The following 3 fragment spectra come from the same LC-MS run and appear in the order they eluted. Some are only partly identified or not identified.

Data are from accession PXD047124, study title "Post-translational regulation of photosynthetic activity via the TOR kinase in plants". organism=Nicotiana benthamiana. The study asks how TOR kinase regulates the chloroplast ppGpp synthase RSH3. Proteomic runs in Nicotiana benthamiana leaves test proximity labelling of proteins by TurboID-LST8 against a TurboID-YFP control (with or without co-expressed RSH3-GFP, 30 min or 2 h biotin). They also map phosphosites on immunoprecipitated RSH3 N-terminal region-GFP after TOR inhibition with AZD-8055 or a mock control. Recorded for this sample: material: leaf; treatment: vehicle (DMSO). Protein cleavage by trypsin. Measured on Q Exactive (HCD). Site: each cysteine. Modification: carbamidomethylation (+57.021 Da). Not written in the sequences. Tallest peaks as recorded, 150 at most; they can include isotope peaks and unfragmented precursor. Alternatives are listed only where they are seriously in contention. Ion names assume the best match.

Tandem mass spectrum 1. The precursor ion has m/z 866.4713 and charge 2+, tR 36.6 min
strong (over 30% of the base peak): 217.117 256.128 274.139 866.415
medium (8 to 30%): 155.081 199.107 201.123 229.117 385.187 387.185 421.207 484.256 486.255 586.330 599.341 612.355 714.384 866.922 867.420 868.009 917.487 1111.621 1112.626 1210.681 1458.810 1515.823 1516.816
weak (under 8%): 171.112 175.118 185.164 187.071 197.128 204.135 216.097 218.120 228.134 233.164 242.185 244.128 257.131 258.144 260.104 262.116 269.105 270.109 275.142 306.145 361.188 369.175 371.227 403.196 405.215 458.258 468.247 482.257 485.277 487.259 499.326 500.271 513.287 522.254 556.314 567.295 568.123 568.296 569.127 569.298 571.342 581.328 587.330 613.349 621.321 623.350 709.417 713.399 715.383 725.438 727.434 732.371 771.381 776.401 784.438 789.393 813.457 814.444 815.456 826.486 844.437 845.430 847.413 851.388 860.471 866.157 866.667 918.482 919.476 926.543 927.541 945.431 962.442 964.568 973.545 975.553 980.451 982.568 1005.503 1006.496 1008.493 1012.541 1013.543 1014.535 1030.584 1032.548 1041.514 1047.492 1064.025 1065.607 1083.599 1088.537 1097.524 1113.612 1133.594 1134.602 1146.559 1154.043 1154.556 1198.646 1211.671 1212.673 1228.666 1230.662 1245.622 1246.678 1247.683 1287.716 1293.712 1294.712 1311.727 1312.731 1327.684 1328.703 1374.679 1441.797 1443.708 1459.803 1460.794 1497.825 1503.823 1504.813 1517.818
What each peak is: 217.117 y2; 274.139 y3; 421.207 y4; 522.254 y5; 621.321 y6; 1005.503 y10; 1133.594 y11; 567.295 y11^2; 1246.678 y12; 1503.823 y15; 229.117 b2; 387.185 b4; 486.255 b5; 599.341 b6; 727.434 b7; 1012.541 b10; 1111.621 b11; 556.314 b11^2; 1210.681 b12; 1311.727 b13; 1458.810 b14; 1515.823 b15; 199.107 y2-H2O; 256.128 y3-H2O; 403.196 y4-H2O; 1228.666 y12-H2O; 369.175 b4-H2O; 468.247 b5-H2O; 581.328 b6-H2O; 709.417 b7-H2O; 1293.712 b13-H2O; 1497.825 b15-H2O; 201.123 a2; 458.258 a5; 571.342 a6; 155.081 internal PG; 242.185 internal LK; 258.144 internal TGV; 306.145 internal TFG; 371.227 internal TGVL; 385.187 internal PGMV; 484.256 internal PGMVV; 218.120 y2 M+1; 257.131 y3-H2O M+1; 275.142 y3 M+1; 487.259 b5 M+1; 1013.543 b10 M+1; 1112.626 b11 M+1; 1134.602 y11 M+1; 1247.683 y12 M+1; 1294.712 b13-H2O M+1; 1312.731 b13 M+1; 1459.803 b14 M+1; 1460.794 b14 M+2; 1504.813 y15 M+1; 1516.816 b15 M+1; 1517.818 b15 M+2
Peptide call: VETGVLKPGMVVTFGPT [high, 99%]
Theoretical neutral mass: 1730.9277 Da
Precursor mass error: +0.2 ppm

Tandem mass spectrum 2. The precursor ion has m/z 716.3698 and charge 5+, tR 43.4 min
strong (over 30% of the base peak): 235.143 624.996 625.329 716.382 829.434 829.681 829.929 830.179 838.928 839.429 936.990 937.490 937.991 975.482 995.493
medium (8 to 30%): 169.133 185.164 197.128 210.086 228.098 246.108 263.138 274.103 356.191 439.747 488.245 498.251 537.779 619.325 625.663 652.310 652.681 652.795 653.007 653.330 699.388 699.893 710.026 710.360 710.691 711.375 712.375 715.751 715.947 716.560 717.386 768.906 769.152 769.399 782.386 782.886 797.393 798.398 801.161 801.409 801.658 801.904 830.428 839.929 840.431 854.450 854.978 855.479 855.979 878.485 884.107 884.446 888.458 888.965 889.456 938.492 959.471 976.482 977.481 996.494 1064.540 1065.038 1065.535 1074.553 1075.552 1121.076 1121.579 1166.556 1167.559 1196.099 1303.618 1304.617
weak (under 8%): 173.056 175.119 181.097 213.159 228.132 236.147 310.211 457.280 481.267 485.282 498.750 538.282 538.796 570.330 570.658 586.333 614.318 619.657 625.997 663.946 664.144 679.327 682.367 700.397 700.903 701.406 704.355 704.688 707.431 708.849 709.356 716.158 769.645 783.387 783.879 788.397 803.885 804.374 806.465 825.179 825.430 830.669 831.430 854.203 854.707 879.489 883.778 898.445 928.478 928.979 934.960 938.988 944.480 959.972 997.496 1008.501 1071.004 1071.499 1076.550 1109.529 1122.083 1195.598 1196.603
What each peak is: 888.458 y8; 975.482 y9; 488.245 y9^2; 1074.553 y10; 537.779 y10^2; 699.388 y13^2; 806.465 y15^2; 854.978 y16^2; 570.330 y16^3; 663.946 y30^5; 263.138 b2; 1109.529 b10-NH3; 235.143 a2; 236.147 a2 M+1; 538.282 y10^2 M+1; 664.144 y30^5 M+1; 699.893 y13^2 M+1; 700.397 y13^2 M+2; 700.903 y13^2 M+3; 855.479 y16^2 M+1; 855.979 y16^2 M+2; 889.456 y8 M+1; 976.482 y9 M+1; 977.481 y9 M+2; 1075.552 y10 M+1; 1076.550 y10 M+2
Peptide call: YVLEGHDRGVN(deam)WASFHPTLPLIVSGADDRQVK [low, 40%] / YVLEGHDRGVNWASFHPTLPLIVSGADDRQVK isolated at M+1 [very low, 20%]
The extra dalton could be deamidation or an isotope peak.

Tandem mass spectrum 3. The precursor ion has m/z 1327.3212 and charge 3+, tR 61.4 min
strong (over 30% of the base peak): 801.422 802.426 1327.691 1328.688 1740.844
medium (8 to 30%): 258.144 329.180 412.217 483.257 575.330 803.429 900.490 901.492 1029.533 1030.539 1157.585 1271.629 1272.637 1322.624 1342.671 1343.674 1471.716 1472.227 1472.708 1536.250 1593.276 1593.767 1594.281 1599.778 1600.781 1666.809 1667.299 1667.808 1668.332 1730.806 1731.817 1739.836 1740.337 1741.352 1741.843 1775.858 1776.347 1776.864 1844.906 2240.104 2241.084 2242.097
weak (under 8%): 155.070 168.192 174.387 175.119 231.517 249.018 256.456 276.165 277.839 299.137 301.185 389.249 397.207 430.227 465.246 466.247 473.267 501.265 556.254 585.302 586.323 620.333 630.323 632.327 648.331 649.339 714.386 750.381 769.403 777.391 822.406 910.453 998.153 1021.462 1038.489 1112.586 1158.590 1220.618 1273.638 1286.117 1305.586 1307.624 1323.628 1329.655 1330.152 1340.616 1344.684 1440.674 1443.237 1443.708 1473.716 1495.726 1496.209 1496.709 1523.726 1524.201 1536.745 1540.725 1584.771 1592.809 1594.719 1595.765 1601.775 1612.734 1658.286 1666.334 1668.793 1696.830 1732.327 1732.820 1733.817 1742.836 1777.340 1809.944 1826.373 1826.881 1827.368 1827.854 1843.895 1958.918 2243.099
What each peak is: none
Peptide call: not identified